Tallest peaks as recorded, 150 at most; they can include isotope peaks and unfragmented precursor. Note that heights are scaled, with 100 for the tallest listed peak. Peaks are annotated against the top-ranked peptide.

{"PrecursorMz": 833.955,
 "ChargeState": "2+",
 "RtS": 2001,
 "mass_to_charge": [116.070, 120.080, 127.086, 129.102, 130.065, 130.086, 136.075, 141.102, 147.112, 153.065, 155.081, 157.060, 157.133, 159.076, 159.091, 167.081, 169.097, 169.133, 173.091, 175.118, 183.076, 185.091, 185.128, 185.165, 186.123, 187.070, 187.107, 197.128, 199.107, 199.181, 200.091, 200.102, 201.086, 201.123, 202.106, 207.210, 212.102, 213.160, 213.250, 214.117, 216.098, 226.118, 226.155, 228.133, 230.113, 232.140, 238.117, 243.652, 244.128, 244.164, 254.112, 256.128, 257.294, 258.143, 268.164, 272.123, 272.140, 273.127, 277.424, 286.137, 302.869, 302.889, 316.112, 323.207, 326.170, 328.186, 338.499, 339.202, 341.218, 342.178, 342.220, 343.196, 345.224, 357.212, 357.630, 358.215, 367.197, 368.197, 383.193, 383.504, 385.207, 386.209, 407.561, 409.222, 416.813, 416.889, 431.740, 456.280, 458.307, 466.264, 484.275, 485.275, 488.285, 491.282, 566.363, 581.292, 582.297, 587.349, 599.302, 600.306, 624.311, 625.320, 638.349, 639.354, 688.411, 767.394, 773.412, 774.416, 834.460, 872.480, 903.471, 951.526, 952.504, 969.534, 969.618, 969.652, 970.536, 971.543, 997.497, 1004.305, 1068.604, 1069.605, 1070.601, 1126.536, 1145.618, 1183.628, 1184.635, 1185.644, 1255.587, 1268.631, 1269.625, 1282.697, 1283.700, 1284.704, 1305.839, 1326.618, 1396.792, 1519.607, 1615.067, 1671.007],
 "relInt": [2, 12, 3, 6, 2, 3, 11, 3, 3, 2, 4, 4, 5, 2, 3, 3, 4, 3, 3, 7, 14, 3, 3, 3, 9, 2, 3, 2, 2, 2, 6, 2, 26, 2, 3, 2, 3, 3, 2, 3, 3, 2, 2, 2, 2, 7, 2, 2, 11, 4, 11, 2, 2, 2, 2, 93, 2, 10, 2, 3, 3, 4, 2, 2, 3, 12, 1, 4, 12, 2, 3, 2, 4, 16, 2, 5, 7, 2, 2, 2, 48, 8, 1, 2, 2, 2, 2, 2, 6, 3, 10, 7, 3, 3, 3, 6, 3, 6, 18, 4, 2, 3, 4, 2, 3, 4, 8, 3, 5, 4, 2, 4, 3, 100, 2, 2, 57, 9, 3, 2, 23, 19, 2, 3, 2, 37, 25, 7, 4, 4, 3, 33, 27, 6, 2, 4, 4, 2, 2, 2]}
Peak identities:
  175.118 y1
  232.140 y2
  345.224 y3
  458.307 y4
  587.349 y5
  773.412 y7
  872.480 y8
  969.534 y9
  1068.604 y10
  1183.628 y11
  1282.697 y12
  201.086 b2
  272.123 b3
  385.207 b4
  484.275 b5
  599.302 b6
  952.504 y9-NH3
  183.076 b2-H2O
  254.112 b3-H2O
  367.197 b4-H2O
  466.264 b5-H2O
  581.292 b6-H2O
  116.070 a1
  173.091 a2
  244.128 a3
  357.212 a4
  456.280 a5
  157.133 internal AI-CO
  159.076 internal GE-CO
  169.133 internal VP-CO
  185.128 internal AI
  185.165 internal IV-CO
  187.070 internal GE
  197.128 internal VP
  213.160 internal IV
  286.137 internal VGE
  316.112 internal GEE
  328.186 internal IVD
  341.218 internal GAIV
  383.193 internal PVGE
  625.320 internal PVGEEL
  273.127 b3 M+1
  342.220 internal GAIV M+1
  358.215 a4 M+1
  368.197 b4-H2O M+1
  386.209 b4 M+1
  485.275 b5 M+1
  582.297 b6-H2O M+1
  600.306 b6 M+1
  774.416 y7 M+1
  970.536 y9 M+1
  971.543 y9 M+2
  1069.605 y10 M+1
  1070.601 y10 M+2
  1184.635 y11 M+1
  1185.644 y11 M+2
  1283.700 y12 M+1
  1284.704 y12 M+2
Top hit: (+42.01)-TGAIVDVPVGEELLGR 0.90
PTMs: acetylation on the N-terminus; Calculated mass: 1665.8938 Da; Cleavages seen: 13 of 15; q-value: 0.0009; Protein's organism: Mus musculus; Neutral mass: 1665.895 Da; Order not fixed by the main ion series: T1-G2, G10-E11

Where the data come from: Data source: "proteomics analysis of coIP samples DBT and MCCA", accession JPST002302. The sample was prepared from Mus musculus. The sample: genotype: wild type; treatment: anti-MCCA antibody pull-down. The digestion used trypsin. Spectra were recorded on Q Exactive using HCD fragmentation.